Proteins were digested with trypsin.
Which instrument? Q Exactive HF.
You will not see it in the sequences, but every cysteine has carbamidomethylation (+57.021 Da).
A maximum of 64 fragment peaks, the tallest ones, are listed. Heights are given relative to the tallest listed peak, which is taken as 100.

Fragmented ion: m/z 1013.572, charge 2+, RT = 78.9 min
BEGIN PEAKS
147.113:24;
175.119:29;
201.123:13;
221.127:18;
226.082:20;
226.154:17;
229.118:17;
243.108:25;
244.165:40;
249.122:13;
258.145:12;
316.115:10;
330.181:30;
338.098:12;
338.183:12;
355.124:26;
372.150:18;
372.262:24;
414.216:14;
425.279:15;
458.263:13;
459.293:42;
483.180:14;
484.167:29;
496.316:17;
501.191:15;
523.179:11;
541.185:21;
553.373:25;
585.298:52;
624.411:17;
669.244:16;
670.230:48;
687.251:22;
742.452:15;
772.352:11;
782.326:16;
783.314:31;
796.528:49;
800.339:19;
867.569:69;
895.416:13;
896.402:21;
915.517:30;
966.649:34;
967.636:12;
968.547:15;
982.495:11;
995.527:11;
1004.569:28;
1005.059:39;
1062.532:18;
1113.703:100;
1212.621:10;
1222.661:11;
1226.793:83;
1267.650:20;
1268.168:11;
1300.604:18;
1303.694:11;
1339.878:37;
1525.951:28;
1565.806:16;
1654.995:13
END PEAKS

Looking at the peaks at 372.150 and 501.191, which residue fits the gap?
gap=129.041; residue=glutamate (E); residue mass=129.043

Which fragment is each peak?
m/z 147.113: y1 +K
m/z 244.165: y2 +P
m/z 372.262: y3 +K
m/z 796.528: y7
m/z 867.569: y8 +A
m/z 966.649: y9 +V
m/z 1113.703: y10 +F
m/z 1226.793: y11 +I
m/z 1339.878: y12 +I
m/z 1525.951: y14 +GE
m/z 1654.995: y15 +E
m/z 243.108: b2 +QN
m/z 372.150: b3 +E
m/z 501.191: b4 +E
m/z 687.251: b6 +GE
m/z 800.339: b7 +I
m/z 226.154: y2-H2O
m/z 226.082: b2-NH3
m/z 355.124: b3-NH3
m/z 483.180: b4-H2O
m/z 484.167: b4-NH3
m/z 541.185: b5-NH3
m/z 669.244: b6-H2O
m/z 670.230: b6-NH3
m/z 782.326: b7-H2O
m/z 783.314: b7-NH3
m/z 895.416: b8-H2O
m/z 896.402: b8-NH3
m/z 772.352: a7
m/z 1004.569: precursor-H2O 2+
m/z 1005.059: precursor-NH3 2+
m/z 316.115: internal EEG
m/z 425.279: internal PTLL
m/z 553.373: internal PTLLK

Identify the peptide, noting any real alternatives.
QNEEGEIIFVAPTLLKPK (90%)

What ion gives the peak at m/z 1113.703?
m/z 1113.703: y10, the last 10 residues (FVAPTLLKPK), charge 1+.

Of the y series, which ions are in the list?
y1, y2, y3, y7, y8, y9, y10, y11, y12, y14 and y15.

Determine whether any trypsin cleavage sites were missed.
It has none.

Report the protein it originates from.
Glucose-methanol-choline oxidoreductase N-terminal domain-containing protein (A0A7M7IUA2), residues 527 to 544.